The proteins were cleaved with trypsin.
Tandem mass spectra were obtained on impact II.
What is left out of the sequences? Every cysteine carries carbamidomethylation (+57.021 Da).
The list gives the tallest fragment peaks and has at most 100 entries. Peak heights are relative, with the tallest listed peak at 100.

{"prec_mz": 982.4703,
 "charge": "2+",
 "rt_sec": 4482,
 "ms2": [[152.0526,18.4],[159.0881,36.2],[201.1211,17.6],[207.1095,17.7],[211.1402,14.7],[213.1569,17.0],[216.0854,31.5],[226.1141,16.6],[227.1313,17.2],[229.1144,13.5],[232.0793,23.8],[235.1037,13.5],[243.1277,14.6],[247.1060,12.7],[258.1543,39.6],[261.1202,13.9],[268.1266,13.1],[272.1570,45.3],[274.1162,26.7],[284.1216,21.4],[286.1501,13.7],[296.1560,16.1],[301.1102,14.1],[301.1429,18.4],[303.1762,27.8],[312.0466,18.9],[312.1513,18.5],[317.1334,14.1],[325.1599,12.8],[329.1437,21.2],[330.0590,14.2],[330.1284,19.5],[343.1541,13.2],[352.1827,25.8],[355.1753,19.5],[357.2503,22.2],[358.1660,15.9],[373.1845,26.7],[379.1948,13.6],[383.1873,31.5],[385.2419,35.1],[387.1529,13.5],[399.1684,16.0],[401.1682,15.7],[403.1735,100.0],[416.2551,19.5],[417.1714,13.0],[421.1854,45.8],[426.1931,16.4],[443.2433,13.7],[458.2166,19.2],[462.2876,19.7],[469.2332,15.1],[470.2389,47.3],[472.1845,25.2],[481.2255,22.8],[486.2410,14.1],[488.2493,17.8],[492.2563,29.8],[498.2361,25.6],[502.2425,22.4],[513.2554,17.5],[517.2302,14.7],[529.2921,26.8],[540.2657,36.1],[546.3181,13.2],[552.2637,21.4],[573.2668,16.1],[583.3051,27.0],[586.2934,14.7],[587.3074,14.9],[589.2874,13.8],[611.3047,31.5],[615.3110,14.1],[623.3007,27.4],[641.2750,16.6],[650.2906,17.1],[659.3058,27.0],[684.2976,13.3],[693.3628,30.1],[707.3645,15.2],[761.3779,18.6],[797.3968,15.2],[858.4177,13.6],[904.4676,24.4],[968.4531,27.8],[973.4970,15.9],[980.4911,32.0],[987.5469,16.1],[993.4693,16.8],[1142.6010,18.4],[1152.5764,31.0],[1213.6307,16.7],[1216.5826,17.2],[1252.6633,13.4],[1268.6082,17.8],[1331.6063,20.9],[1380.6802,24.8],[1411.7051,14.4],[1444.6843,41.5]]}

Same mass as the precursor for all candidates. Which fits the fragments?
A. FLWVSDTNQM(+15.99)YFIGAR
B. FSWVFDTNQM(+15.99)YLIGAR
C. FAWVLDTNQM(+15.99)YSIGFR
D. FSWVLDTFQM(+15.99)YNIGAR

Option D.

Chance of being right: 0.99
Peak assignments: 207.11 [a2] | 235.10 [b2] | 286.15 [y3-NH3] | 303.18 [y3] | 403.17 [b3-H2O] | 416.26 [y4] | 421.19 [b3] | 502.24 [b4-H2O] | 693.36 [y6] | 968.45 [y8] | 1152.58 [y10-CH4SO] | 1216.58 [y10] | 1331.61 [y11] | 1380.68 [y12-CH4SO] | 1444.68 [y12]